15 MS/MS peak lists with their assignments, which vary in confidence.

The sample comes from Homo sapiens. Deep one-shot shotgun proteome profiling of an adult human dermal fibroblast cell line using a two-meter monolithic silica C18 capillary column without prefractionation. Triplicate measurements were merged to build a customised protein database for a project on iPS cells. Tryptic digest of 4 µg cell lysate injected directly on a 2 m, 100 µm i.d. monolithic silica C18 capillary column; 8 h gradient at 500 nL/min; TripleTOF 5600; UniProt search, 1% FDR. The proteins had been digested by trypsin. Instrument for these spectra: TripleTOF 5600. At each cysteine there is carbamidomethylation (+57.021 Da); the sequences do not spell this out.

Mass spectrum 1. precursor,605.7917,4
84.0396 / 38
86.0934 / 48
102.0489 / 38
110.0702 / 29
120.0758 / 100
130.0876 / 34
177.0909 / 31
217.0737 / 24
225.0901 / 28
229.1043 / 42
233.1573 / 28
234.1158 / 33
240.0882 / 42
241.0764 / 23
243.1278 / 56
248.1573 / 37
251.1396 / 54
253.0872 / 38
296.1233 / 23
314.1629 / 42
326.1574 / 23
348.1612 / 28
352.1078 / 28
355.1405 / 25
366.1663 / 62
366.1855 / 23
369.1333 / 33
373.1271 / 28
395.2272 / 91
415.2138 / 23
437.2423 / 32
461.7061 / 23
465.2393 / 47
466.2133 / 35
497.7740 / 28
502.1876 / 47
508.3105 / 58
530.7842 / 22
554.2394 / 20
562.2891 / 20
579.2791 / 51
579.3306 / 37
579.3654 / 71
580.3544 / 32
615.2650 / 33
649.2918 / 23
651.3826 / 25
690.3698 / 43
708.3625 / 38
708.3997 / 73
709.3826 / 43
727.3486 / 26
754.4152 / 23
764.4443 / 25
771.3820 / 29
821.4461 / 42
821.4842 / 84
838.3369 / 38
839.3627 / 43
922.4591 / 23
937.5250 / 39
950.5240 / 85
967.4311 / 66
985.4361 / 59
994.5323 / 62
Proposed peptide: LHDVNSDGFLDEQELEALFTK (prob. 90%)
Bond coverage: 9 of 20 | Neutral mass: 2419.138 Da
Labelled peaks: y2 at 248.16, y3 at 395.23, y4 at 508.31, y6 at 708.40, y7 at 821.48, y8 at 950.52, b4 at 465.24, b5 at 579.28, b9 at 985.44, y1-17 at 130.09, y6-18 at 690.37, y9-18(2+) at 530.78, b3-18 at 348.16, b6-17 at 649.29, b9-18 at 967.43, H immonium at 110.07

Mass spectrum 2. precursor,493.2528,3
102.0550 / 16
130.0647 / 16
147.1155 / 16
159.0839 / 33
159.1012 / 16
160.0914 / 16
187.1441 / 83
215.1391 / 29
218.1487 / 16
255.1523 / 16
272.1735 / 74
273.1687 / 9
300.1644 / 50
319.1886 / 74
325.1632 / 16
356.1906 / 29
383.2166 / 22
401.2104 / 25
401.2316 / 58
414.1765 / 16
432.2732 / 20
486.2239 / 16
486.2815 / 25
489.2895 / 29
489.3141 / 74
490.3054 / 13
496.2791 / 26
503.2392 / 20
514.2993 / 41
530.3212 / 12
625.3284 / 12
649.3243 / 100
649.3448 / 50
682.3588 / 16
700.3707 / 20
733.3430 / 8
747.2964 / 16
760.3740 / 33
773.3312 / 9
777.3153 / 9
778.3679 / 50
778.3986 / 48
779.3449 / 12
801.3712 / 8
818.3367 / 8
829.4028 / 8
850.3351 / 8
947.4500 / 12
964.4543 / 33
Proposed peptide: TLWIWECGITAK (prob. 99%)
Bond coverage: 10 of 11 | Neutral mass: 1476.737 Da
Labelled peaks: y1 at 147.12, y2 at 218.15, y3 at 319.19, y4 at 432.27, y5 at 489.29, y6 at 649.32, y6(2+) at 325.16, y7 at 778.37, y8 at 964.45, b2 at 215.14, b3 at 401.21, b4 at 514.30, b5 at 700.37, b6 at 829.40, y7-18 at 760.37, b4-18 at 496.28, b5-18 at 682.36, a2 at 187.14, E immonium at 102.06

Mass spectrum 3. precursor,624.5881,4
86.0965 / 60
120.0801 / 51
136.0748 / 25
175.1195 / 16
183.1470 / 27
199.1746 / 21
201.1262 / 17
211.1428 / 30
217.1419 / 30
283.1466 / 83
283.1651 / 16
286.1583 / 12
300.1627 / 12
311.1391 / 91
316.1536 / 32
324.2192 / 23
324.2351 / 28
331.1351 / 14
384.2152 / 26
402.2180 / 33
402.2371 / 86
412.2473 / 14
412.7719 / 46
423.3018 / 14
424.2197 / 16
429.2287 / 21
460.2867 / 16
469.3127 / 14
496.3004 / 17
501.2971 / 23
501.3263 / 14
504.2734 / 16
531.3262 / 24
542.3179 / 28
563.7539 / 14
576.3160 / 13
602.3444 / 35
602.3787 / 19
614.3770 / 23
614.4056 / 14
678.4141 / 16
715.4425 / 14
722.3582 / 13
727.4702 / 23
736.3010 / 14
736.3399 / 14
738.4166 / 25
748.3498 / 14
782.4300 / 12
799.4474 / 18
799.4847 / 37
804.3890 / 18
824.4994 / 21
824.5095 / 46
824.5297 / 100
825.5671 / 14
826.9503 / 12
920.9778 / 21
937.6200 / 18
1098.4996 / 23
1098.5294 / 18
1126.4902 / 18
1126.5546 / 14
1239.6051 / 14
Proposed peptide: ILSDLLPFCRPGPEGQLAATALR (prob. 90%)
Bond coverage: 7 of 22 | Neutral mass: 2494.323 Da
Labelled peaks: y1 at 175.12, y4 at 460.29, y5 at 531.33, y7 at 715.44, y17(2+) at 920.98, b4 at 429.23, b5 at 542.32, L/I immonium at 86.10, F immonium at 120.08

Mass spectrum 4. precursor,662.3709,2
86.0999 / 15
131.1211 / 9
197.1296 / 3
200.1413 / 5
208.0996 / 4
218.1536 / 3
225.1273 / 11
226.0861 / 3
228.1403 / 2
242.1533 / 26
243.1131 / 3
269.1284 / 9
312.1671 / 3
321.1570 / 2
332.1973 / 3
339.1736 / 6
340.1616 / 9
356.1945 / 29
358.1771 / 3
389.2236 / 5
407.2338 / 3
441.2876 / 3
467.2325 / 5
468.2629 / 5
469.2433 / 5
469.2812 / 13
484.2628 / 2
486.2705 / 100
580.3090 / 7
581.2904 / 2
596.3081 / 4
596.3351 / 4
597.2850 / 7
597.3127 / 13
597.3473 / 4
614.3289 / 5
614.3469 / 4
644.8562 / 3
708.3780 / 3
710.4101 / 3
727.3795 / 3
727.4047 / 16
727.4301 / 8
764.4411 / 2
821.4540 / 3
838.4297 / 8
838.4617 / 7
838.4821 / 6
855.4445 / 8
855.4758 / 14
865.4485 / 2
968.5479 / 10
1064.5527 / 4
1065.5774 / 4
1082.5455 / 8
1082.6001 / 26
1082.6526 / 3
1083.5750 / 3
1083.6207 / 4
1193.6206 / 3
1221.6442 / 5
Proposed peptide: LQNLQLQPGNAK (prob. 99%)
Bond coverage: 9 of 11 | Neutral mass: 1322.727 Da
Labelled peaks: y2 at 218.15, y3 at 332.20, y4 at 389.22, y5 at 486.27, y6 at 614.33, y7 at 727.40, y8 at 855.48, y9 at 968.55, y10 at 1082.60, b2 at 242.15, b3 at 356.19, b4 at 469.28, b5 at 597.35, b6 at 710.41, b7 at 838.48, y2-18 at 200.14, y5-17 at 469.24, y8-17 at 838.43, y10-17 at 1065.58, y11-17 at 1193.62, y11-17(2+) at 597.31, b2-17 at 225.13, b3-17 at 339.17, b5-17 at 580.31, b7-17 at 821.45, a4 at 441.29, int PGN at 269.13, int PGNA at 340.16, L/I immonium at 86.10

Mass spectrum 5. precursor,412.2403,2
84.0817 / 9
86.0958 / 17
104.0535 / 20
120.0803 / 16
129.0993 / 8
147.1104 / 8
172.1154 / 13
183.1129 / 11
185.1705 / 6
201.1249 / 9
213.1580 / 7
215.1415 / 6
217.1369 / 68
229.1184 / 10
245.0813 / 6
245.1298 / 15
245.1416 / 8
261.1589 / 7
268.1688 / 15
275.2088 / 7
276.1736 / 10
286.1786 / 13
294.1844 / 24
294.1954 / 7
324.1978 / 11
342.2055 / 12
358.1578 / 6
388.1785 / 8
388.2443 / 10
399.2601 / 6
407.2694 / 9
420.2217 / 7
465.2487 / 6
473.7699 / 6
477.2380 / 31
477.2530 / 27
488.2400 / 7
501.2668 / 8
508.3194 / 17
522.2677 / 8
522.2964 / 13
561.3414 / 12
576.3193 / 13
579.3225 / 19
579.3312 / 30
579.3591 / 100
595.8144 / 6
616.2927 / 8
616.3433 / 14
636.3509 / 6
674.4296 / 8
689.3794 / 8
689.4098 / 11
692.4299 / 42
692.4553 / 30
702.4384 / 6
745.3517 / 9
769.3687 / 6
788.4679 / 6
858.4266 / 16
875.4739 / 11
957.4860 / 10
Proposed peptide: MLATLFK (prob. 99%)
Bond coverage: 6 of 6 | Neutral mass: 822.466 Da
Labelled peaks: y1 at 147.11, y2 at 294.18, y3 at 407.27, y4 at 508.32, y5 at 579.36, y6 at 692.43, b2 at 245.13, y2-18 at 276.17, y5-18 at 561.34, y6-18 at 674.43, a2 at 217.14, int TL at 215.14, int LAT-18 at 268.17, int LAT at 286.18, K-17 immonium at 84.08, L/I immonium at 86.10, M immonium at 104.05, F immonium at 120.08

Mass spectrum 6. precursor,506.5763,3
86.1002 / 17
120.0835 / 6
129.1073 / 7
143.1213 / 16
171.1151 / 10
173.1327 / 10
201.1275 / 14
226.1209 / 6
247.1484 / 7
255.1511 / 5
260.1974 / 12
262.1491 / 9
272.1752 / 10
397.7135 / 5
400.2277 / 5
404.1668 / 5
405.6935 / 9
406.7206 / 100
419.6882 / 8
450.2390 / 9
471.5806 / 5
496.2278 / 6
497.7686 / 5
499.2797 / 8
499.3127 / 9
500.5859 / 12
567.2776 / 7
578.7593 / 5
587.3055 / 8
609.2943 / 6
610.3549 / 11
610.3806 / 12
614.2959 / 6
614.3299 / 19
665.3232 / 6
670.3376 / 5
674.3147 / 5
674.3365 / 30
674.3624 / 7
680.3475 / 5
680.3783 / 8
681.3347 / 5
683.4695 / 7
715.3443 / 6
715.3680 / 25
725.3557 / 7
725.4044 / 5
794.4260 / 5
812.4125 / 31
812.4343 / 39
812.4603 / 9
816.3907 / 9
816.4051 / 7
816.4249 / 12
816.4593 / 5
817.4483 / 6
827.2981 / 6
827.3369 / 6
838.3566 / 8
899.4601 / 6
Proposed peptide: VARLGADESEEEGR (prob. 60%); something else (prob. 40%)
Neutral mass: 1516.707 Da
Labelled peaks: y12(2+) at 674.31, b2 at 171.12, b8 at 812.43, b8(2+) at 406.72, b9 at 899.46, b9(2+) at 450.24, y12-18(2+) at 665.32, b8-18 at 794.43, b8-18(2+) at 397.71, a2 at 143.12, p-18(3+) at 500.59, L/I immonium at 86.10

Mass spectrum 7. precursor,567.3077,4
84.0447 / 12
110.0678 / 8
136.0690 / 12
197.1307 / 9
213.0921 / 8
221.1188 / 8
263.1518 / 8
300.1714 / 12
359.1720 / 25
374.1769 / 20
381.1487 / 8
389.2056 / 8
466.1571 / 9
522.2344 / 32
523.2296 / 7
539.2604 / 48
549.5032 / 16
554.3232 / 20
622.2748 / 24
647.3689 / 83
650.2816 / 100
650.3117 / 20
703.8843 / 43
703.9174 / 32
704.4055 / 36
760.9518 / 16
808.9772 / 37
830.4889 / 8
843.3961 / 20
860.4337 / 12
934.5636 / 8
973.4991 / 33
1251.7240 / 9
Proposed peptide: SRDYQPLLWIFQQLFRR (prob. 90%)
Bond coverage: 7 of 16 | Neutral mass: 2265.202 Da
Labelled peaks: y8(2+) at 554.32, y9(2+) at 647.37, y10(2+) at 703.92, y12(2+) at 808.98, b3 at 359.17, b4 at 522.23, b5 at 650.28, b6(2+) at 374.18, b7 at 860.43, b8 at 973.50, b7-17 at 843.40, int LW at 300.17, Q-17 immonium at 84.04

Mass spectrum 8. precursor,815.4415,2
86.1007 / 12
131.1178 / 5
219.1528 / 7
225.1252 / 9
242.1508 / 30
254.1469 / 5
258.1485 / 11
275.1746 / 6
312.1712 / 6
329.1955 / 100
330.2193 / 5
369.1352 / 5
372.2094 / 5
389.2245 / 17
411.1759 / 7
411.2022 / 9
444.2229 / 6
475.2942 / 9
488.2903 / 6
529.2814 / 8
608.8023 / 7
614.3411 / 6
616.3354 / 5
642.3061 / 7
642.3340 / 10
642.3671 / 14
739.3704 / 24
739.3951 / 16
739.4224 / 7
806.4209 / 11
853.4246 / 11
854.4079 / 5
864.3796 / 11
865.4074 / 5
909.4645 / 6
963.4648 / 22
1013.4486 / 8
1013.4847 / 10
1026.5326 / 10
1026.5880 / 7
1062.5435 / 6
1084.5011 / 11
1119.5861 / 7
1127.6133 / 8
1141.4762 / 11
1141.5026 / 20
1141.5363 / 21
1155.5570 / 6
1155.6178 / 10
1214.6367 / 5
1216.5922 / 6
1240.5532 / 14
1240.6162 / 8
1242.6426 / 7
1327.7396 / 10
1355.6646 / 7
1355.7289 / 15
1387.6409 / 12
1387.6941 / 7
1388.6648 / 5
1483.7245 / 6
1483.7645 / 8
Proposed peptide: RSVGELPSTVESLQK (prob. 90%)
Bond coverage: 7 of 14 | Neutral mass: 1628.868 Da
Labelled peaks: y2 at 275.17, y4 at 475.29, b5 at 529.28, b6 at 642.37, b7 at 739.42, b10 at 1026.59, b11 at 1155.62, b12 at 1242.64, b13 at 1355.73, y2-17 at 258.15, a13 at 1327.74

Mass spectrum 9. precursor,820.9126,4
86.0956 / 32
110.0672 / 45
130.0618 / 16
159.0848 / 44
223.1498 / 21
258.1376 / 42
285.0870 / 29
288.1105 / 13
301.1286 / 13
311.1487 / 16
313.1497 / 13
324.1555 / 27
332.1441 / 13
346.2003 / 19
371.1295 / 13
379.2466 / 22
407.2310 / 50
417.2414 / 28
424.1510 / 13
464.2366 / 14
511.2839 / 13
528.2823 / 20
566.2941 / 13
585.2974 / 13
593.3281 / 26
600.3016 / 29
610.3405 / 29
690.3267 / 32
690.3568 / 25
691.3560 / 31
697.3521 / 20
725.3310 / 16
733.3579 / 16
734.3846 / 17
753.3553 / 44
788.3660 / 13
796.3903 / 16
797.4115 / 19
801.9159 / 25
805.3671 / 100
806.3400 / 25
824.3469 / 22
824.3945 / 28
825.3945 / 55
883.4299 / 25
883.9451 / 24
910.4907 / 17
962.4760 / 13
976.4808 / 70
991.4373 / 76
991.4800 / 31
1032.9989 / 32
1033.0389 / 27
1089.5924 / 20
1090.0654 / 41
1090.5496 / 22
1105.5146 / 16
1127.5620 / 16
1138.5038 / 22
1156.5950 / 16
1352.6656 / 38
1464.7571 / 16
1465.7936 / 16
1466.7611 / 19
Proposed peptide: AVVHWCAPFSPVLHYWLLLWDGSEAAQK (prob. 90%)
Bond coverage: 8 of 27 | Neutral mass: 3279.621 Da
Labelled peaks: y4 at 417.24, y8 at 805.37, y9 at 991.44, b5 at 593.33, b6 at 753.36, b7 at 824.39, b13 at 1464.76, b22(3+) at 883.43, y5-18 at 528.28, y11-18(2+) at 600.30, a7 at 796.39, int PVLHY at 610.34, L/I immonium at 86.10

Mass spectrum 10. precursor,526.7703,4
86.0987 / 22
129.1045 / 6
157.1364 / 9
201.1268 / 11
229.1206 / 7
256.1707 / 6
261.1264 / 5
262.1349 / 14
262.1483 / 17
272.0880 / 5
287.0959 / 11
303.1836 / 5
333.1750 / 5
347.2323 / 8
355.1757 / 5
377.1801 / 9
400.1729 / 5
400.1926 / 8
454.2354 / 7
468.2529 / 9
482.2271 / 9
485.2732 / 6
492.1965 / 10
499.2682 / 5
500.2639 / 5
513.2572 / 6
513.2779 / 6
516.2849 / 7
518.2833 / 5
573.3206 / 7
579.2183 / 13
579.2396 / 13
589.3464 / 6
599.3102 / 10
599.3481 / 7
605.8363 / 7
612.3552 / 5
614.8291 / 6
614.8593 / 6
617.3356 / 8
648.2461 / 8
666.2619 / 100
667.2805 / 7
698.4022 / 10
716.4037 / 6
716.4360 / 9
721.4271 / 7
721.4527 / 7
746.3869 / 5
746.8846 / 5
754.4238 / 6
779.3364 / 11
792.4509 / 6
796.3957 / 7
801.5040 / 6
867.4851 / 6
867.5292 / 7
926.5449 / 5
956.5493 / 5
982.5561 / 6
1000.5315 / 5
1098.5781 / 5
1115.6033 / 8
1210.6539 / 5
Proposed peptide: IDGNLVVRPYTPISSDDDK (prob. 90%)
Bond coverage: 10 of 18 | Neutral mass: 2103.052 Da
Labelled peaks: y2 at 262.13, y4 at 492.20, y5 at 579.22, y6 at 666.26, y7 at 779.34, y14(2+) at 796.40, b2 at 229.12, b4 at 400.17, b5 at 513.26, b8 at 867.49, b11(2+) at 614.83, y6-18 at 648.25, b11-18 at 1210.65, b11-18(2+) at 605.84, b14-18(2+) at 754.42, a2 at 201.13, int DGN at 287.10, int VRPY at 516.28, L/I immonium at 86.10

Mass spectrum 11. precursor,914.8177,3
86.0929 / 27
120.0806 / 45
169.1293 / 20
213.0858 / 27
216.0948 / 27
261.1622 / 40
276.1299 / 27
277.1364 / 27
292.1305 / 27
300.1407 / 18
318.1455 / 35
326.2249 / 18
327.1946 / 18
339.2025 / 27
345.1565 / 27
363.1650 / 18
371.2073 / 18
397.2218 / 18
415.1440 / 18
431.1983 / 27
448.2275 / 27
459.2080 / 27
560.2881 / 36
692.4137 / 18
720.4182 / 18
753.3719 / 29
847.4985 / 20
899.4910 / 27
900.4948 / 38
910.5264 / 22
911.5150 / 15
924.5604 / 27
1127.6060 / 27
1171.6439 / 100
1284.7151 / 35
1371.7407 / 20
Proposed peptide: NTFQSGFLSILYSIGSKPLQIWDK (prob. 90%)
Bond coverage: 7 of 23 | Neutral mass: 2741.431 Da
Labelled peaks: y3 at 448.23, y7 at 899.49, y10 at 1171.64, y11 at 1284.72, y12 at 1371.74, b2 at 216.09, b3 at 363.17, y3-17 at 431.20, b3-18 at 345.16, int PLQ at 339.20, L/I immonium at 86.09, F immonium at 120.08

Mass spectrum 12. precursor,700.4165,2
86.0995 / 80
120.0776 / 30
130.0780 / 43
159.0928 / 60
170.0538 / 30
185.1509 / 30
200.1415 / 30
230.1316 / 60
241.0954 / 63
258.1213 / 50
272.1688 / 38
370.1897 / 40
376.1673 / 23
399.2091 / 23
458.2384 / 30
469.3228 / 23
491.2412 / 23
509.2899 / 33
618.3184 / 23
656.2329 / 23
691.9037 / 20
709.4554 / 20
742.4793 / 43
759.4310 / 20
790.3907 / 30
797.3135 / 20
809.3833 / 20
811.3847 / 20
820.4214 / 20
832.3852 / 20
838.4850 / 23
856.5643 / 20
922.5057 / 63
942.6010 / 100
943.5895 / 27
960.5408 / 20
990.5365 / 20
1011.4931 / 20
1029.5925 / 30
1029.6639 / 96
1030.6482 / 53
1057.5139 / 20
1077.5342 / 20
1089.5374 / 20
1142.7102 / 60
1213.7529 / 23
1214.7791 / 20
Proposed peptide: WALSSLLQQLLK (prob. 90%)
Bond coverage: 4 of 11 | Neutral mass: 1398.818 Da
Labelled peaks: y6 at 742.48, y8 at 942.60, y10 at 1142.71, y11 at 1213.75, b2 at 258.12, b4 at 458.24, a2 at 230.13, p-17(2+) at 691.90, W immonium at 159.09

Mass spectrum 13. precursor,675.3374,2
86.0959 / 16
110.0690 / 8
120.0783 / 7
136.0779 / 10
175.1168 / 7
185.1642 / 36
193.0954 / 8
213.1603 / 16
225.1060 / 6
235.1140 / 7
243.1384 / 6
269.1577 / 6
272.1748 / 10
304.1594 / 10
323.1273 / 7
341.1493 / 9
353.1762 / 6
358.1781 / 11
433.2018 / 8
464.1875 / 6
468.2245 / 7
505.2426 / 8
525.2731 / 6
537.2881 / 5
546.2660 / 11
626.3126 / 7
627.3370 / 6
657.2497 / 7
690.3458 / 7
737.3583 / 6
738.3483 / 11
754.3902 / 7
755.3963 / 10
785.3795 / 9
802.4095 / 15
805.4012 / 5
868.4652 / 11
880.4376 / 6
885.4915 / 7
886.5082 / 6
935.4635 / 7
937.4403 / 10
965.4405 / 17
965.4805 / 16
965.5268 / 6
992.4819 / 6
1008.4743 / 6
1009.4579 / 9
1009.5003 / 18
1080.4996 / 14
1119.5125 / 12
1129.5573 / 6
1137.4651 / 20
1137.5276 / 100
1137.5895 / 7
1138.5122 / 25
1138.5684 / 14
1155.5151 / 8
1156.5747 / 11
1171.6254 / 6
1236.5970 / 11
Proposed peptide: IVGDYQQLEER (prob. 99%)
Bond coverage: 8 of 10 | Neutral mass: 1348.660 Da
Labelled peaks: y1 at 175.12, y2 at 304.16, y3 at 433.20, y6 at 802.41, y7 at 965.48, y8 at 1080.50, y9 at 1137.53, y10 at 1236.60, b2 at 213.16, y6-17 at 785.38, y9-18 at 1119.51, a2 at 185.16, L/I immonium at 86.10, Y immonium at 136.08

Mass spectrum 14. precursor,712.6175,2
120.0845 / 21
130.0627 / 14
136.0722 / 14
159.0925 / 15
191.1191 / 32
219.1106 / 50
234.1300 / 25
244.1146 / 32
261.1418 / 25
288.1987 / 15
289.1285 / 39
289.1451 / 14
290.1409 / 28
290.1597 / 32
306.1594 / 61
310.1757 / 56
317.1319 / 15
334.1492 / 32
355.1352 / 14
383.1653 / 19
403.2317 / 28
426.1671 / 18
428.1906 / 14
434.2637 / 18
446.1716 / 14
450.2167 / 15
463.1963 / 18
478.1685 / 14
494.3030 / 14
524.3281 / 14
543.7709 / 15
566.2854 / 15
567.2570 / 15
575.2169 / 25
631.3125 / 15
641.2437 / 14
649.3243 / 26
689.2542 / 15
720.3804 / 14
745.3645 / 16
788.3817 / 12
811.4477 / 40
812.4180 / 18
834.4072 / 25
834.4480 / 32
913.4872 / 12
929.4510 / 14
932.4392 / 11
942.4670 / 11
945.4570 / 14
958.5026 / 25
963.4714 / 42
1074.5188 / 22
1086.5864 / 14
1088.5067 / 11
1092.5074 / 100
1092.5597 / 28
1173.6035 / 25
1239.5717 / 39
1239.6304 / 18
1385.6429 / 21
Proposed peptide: none found
Neutral mass: 1423.220 Da

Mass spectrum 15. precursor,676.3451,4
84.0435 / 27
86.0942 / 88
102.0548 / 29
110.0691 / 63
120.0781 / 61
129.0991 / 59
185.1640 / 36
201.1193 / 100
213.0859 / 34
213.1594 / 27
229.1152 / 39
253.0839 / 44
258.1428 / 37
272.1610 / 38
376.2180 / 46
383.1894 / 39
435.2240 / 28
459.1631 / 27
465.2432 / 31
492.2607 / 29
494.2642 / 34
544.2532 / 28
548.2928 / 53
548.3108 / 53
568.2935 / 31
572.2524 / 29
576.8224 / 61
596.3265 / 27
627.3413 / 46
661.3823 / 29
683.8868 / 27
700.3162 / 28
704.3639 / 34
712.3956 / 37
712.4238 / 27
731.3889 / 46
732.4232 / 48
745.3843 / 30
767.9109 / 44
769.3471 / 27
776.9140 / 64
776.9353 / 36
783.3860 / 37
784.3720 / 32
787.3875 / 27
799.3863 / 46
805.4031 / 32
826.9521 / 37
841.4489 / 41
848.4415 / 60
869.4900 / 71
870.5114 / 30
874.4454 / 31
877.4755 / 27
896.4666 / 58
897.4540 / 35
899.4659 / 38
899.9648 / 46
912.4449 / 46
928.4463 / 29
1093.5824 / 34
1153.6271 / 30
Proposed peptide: no reliable match
Neutral mass: 2701.351 Da